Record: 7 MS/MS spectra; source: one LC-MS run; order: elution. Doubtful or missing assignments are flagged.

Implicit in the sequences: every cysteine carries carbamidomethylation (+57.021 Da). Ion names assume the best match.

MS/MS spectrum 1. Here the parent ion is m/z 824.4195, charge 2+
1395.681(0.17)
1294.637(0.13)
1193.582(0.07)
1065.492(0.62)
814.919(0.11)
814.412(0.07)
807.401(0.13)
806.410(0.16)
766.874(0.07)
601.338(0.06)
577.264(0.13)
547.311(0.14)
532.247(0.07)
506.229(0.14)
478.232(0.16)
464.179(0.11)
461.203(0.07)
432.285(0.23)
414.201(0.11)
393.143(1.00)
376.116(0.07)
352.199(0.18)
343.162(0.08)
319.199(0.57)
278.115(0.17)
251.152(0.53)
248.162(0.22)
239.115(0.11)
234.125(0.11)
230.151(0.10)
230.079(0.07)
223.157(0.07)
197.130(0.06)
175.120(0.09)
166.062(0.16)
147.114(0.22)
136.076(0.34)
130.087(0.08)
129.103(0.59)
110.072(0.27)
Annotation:
1065.492: y9
251.152: b2
136.076: imm Y
110.072: imm H
352.199: b3
1395.681: y12
1294.637: y11
814.919: precursor-H2O²⁺ 13C
175.120: y1
1193.582: y10
814.412: precursor-H2O²⁺
766.874: y13²⁺
223.157: a2
Peptide: IHTTKPTSPESYER selected as M+2 (0.90)
Molecular formula: C71H112N20O25
Protein match: GTPase (MTG2, Q59PR1)

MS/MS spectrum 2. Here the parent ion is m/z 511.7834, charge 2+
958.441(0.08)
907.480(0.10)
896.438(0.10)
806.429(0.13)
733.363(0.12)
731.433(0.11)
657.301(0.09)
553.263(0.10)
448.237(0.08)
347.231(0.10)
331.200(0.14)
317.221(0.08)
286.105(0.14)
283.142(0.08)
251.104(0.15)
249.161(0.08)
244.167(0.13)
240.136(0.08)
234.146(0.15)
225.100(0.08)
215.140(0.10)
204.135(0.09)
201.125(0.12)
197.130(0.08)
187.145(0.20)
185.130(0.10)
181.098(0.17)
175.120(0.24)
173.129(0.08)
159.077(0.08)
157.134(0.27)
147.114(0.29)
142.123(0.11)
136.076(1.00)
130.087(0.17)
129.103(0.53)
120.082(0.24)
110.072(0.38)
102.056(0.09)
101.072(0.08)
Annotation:
129.103: y1-H2O
147.114: y1
187.145: a2
130.087: y1-NH3
806.429: y8
907.480: y9
215.140: b2
204.135: y2
317.221: y3
197.130: b2-H2O
Peptide: ITSSDSLLGK selected as M+2 (0.90)
Molecular formula: C43H77N11O17
Protein match: Autophagy-related protein 33 (CAALFM_C210170CA, A0A1D8PIN1)

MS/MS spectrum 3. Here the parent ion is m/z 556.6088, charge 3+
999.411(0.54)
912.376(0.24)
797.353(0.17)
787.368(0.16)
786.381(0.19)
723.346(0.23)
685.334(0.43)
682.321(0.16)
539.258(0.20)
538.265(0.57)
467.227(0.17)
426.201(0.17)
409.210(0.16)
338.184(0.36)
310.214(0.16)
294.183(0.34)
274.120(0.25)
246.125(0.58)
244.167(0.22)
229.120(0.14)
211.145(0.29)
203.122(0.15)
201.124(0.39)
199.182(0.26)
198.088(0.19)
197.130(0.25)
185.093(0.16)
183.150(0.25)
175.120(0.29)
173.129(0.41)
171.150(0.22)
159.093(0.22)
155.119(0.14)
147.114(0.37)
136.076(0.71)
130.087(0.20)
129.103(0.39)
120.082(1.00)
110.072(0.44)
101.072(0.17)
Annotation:
120.082: imm F
136.076: imm Y
538.265: y4
110.072: imm H
685.334: y5
338.184: y2
175.120: y1
786.381: y6
101.072: a2
467.227: y3
Peptide: GALHCIGATTFAEYR selected as M+1 (0.90)
Molecular formula: C73H111N21O22S
Protein match: Chaperone ATPase (HSP104, A0A1D8PTP9)

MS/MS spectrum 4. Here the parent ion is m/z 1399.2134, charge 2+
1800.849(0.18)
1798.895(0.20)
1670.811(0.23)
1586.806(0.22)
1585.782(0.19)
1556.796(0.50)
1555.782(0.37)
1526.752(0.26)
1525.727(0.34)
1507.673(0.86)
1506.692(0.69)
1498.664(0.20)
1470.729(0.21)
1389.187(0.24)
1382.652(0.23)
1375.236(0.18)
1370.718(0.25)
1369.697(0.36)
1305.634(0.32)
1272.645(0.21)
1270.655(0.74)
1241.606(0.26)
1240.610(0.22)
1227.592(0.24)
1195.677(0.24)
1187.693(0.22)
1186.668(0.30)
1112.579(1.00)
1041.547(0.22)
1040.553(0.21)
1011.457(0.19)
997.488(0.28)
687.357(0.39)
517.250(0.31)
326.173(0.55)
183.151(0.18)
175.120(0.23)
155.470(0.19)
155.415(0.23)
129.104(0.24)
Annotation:
1112.579: y10
1270.655: y12
326.173: PLD internal
1556.796: y14 13C
687.357: y6
1555.782: y14
1369.697: y13
1525.727: b13
1305.634: y23²⁺
517.250: y4
997.488: b9
1241.606: b11 13C
1389.187: precursor-H2O²⁺
1670.811: y15
175.120: y1
1240.610: b11
1798.895: y16
Peptide: GKPLDLEEDKDWVGTPQSIGINNNR selected as M+2 (0.90)
Molecular formula: C120H191N35O42
Protein match: Band 7 domain-containing protein (SLP3, A0A1D8PTU3)

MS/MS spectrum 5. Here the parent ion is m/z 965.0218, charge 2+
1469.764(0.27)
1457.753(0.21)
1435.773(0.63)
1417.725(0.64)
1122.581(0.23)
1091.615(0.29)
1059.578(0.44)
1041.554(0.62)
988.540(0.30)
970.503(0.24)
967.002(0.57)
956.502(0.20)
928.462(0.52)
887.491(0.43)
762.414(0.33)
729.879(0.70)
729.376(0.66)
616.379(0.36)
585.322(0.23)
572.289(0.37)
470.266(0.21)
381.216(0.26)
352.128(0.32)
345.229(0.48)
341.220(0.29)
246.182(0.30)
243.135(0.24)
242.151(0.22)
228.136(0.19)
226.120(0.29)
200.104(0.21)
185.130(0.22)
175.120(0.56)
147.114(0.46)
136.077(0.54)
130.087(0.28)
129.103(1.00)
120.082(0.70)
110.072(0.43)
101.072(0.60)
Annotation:
129.103: y1-H2O
120.082: imm F
1041.554: b9
928.462: b8
147.114: y1
887.491: y8
246.182: y2
130.087: y1-NH3
Peptide: FRNPIGNEIPSLTNEVK selected as M+1 (0.90)
Molecular formula: C85H138N24O27
Protein match: SAM complex subunit (SAM37, Q5ALP4)

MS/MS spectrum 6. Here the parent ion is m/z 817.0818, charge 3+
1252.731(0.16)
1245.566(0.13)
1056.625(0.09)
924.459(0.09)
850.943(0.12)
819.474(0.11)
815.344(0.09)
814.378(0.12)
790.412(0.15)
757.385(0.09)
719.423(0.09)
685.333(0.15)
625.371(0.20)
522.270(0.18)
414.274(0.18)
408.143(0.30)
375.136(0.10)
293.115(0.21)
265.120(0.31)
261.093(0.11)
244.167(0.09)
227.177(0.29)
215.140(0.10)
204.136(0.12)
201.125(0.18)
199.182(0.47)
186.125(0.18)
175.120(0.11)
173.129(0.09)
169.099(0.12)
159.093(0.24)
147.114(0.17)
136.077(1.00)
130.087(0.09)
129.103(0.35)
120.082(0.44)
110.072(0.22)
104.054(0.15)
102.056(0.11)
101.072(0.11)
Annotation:
199.182: a2
120.082: imm F
129.103: y1-H2O
227.177: b2
159.093: imm W
625.371: y6
414.274: y4
147.114: y1
104.054: imm M
850.943: y16²⁺
102.056: imm E
375.136: MEN internal
130.087: y1-NH3
Peptide: LIMENFGDWANTTTTKPNPGIK selected as M+1 (0.75) / LIMEN(deam)FGDWANTTTTKPNPGIK (0.10)
Protein match: Alpha-MPP (MAS2, A0A1D8PN84)

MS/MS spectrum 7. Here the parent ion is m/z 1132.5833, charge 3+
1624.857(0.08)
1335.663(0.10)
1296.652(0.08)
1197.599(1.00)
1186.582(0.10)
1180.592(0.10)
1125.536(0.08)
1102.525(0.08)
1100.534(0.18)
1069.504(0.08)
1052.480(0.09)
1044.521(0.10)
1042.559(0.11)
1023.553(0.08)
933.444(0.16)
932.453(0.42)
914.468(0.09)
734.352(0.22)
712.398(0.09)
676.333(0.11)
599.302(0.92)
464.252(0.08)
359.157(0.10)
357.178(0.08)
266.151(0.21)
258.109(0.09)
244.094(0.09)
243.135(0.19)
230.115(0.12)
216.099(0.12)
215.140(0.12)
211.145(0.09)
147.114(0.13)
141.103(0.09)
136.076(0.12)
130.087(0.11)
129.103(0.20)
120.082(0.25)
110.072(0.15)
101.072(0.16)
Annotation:
1197.599: y11
599.302: b5
932.453: y8
120.082: imm F
734.352: y6
266.151: PPA internal
129.103: y1-H2O
243.135: b2
1100.534: y10
101.072: imm Q
933.444: y18-H2O²⁺
147.114: y1
216.099: NT internal
215.140: a2
230.115: TQ internal
130.087: y1-NH3
359.157: y6-NH3²⁺
1180.592: y11-NH3
712.398: b6
258.109: QE internal
244.094: DQ internal
1023.553: b9-NH3
1296.652: y12
357.178: IDQ internal
464.252: PPAPT internal
1624.857: b14
Peptide: LEIDQLNTLTQEIISQGSDVPPAPTPDNFNK selected as M+1 (0.80) / LEIDQLN(deam)TLTQEIISQGSDVPPAPTPDNFNK (0.05)
Protein match: Sec63 complex subunit (SEC72, Q59SJ2)

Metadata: Sample from Candida albicans. Experimental condition: material: isolated mitochondria; extract: FASP trypsin digest. Protease used: trypsin. Spectra from LTQ Orbitrap Elite, fragmentation method HCD.